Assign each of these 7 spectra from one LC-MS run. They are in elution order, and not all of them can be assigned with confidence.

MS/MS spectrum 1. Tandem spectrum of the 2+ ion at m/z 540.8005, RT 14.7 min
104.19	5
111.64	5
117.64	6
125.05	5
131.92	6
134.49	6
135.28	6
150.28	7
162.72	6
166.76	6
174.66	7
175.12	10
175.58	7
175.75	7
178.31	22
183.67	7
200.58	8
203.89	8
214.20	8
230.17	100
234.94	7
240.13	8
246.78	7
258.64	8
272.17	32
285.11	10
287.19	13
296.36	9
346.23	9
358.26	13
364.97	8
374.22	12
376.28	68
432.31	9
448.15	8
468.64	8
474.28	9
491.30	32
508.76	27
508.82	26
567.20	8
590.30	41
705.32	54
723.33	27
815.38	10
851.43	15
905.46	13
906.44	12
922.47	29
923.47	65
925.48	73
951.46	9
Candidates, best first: no confident match

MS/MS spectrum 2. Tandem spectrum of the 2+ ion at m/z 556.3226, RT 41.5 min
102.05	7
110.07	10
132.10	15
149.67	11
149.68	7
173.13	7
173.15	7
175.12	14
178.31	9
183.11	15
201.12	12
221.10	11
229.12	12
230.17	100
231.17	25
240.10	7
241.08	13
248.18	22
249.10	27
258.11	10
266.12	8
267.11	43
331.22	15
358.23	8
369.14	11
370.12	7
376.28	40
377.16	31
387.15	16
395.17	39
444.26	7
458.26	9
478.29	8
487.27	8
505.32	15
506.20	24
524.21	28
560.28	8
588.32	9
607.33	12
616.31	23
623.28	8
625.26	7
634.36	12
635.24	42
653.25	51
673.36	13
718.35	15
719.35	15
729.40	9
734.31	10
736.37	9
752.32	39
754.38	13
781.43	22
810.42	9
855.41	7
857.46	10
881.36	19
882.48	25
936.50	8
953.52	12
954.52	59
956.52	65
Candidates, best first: unidentified

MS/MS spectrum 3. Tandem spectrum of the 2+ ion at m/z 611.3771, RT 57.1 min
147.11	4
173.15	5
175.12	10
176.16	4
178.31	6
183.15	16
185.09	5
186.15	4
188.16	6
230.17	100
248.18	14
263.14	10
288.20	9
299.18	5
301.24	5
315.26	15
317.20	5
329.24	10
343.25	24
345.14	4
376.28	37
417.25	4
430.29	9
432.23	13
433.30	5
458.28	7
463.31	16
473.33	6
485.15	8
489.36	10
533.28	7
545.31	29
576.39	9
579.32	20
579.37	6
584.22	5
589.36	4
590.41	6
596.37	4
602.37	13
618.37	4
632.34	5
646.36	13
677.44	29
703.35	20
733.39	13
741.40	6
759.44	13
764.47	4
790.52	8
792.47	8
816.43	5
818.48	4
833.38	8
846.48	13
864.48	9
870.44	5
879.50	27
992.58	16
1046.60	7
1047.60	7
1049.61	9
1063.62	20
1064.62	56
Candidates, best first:
* [+229.1629]-LSDSTLK[+229.1629]	0.90
Modified residues: a TMT 6/10/11-plex tag on the N-terminus and a TMT 6/10/11-plex tag on K7 | Explained intensity: 43% | Bond coverage: 6 of 6 | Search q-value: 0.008 | Species: Mus musculus | Residues whose order the peaks leave open: none
Fragment annotation: intact tag 230.17; a1 315.26; b1 343.25; y1 376.28; b2 430.29; y2 489.36; b3 545.31; y3 590.41; parent-H2O++ 602.37; b4 632.34; y4 677.44; b5 733.39; y5 792.47; a6 818.48; b6 846.48; y6 879.50

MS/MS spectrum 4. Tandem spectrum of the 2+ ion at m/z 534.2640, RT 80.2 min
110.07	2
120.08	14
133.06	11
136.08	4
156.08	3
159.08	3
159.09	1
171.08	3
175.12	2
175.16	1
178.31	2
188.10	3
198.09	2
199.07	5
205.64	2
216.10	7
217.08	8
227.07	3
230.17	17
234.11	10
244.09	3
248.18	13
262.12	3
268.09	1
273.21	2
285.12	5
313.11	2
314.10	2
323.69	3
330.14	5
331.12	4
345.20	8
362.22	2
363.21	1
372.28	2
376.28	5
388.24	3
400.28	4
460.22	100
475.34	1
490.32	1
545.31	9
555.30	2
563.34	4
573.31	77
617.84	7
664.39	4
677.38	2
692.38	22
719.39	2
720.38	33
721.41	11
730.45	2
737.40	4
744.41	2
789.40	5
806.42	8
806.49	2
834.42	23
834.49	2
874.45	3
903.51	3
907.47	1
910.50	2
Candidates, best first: unassigned

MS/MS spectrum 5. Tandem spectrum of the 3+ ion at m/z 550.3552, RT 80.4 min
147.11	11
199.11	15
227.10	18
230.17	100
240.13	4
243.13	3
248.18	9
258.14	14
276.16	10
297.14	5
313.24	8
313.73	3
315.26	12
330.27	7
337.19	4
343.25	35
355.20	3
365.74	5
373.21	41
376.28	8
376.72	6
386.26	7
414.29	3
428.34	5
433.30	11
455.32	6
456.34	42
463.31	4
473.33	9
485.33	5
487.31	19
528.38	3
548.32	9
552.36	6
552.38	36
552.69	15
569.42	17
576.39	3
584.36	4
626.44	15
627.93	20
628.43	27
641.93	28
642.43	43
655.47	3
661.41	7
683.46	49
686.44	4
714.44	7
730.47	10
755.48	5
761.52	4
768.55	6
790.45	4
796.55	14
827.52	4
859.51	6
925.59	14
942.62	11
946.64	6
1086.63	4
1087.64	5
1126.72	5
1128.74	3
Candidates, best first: unknown

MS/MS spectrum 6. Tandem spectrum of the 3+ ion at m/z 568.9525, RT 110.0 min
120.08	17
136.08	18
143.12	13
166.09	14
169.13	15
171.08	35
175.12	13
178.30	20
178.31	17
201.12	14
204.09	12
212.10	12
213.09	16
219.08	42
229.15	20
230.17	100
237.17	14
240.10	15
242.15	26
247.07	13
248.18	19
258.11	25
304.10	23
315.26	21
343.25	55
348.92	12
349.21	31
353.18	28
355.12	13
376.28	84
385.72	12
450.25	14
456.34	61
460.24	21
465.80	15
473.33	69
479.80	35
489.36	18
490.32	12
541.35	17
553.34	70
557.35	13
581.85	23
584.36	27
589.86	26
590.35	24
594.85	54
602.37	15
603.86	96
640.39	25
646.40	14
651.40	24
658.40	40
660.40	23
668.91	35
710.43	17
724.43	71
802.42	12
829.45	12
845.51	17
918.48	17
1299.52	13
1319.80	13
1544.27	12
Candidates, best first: unknown

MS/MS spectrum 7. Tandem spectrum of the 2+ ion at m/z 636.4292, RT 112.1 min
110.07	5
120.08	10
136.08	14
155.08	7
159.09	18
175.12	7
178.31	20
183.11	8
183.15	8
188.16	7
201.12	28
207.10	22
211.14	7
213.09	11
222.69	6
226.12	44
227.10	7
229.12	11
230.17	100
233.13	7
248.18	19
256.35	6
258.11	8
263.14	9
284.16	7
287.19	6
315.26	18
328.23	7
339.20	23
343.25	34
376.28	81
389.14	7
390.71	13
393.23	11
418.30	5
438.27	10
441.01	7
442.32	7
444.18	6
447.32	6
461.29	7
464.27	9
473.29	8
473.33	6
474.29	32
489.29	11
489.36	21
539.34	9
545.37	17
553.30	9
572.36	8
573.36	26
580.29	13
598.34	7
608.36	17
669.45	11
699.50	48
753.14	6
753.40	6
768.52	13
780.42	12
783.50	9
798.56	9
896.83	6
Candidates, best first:
* [+229.1629]-LMVPLLK[+229.1629]	0.35
* anything else	0.65
Fragment annotation: intact tag 230.17; a1 315.26; b1 343.25; y1 376.28; b2 474.29; y2 489.36; a3 545.37; b3 573.36; y4 699.50; b5 783.50; y5 798.56

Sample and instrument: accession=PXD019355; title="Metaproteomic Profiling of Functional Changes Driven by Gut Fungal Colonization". The biological source of the sample is Mus musculus. Jejunal tissue lysed by bead-beating, trypsin digested, TMT 6-plex labelled, C18 nanoLC 120 min gradient, Orbitrap Fusion Lumos with MS2 and MS3 (SPS) acquisition. Recorded for this sample: material: jejunal tissue. The digestion used trypsin. Data were collected with HCD fragmentation on Orbitrap Fusion Lumos.